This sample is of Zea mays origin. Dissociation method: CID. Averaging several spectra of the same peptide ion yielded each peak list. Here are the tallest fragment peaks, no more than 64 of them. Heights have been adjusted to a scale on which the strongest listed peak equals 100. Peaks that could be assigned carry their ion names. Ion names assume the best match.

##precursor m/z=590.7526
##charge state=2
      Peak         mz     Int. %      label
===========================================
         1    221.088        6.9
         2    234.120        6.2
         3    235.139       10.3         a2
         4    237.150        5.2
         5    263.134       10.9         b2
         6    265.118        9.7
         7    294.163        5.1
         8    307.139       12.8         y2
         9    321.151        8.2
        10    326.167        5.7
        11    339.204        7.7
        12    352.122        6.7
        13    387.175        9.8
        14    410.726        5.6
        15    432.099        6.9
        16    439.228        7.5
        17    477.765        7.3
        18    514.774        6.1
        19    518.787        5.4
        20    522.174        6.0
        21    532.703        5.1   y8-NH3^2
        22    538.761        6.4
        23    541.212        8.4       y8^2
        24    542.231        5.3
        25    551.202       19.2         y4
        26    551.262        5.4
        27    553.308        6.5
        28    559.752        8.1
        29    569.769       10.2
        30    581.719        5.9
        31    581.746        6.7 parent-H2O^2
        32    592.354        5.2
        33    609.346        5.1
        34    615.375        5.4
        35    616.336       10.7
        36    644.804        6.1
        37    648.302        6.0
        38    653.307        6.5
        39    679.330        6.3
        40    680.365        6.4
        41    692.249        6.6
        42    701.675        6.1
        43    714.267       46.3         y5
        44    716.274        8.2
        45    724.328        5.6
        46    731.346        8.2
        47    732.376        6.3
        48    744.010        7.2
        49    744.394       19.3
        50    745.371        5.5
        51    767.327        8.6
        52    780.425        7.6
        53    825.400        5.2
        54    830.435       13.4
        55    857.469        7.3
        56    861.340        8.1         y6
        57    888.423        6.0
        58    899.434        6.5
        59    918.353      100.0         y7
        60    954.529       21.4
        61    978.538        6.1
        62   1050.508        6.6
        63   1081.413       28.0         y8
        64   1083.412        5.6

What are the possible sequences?
VYGFYDEC(+57.02)K
Probability: 99%

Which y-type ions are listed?
y2, y4, y5, y6, y7 and y8.

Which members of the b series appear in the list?
b2.

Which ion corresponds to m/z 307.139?
Assignment for m/z 307.139: y2, i.e. the last 2 residues (CK), charge 1+.